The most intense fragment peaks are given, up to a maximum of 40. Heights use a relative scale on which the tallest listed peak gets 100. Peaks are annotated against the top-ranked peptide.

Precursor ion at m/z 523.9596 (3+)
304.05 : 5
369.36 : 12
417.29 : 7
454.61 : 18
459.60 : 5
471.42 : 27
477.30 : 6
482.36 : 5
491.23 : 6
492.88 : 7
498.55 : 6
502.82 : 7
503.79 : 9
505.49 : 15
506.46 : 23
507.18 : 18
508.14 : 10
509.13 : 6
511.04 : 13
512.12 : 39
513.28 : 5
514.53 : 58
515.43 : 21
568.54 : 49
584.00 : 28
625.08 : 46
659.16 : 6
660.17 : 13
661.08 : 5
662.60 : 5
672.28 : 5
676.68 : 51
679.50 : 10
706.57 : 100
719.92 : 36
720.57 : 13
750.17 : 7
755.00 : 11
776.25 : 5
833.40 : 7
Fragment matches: 454.61: y8++; 512.12: y9++ +D; 568.54: y10++ +L; 625.08: y11++ +I; 706.57: y12++ +Y; 471.42: y12+++; 750.17: y13++ +S; 679.50: y6-NH3+; 304.05: b3-H2O+
First choice: ASYILDNPNKPLPK
Est. probability: 90%
Formula: C72H116N18O21; Intensity explained: 41%; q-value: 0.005; Neutral mass: 1568.857 Da; Residues whose order the peaks leave open: N7-K14

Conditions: Species listed for the study: Bathymodiolus thermophilus and Bathymodiolus azoricus. Recorded for this sample: material: gill tissue. Peptides were generated by digestion with trypsin. Fragment m/z values are accurate only to about 0.5.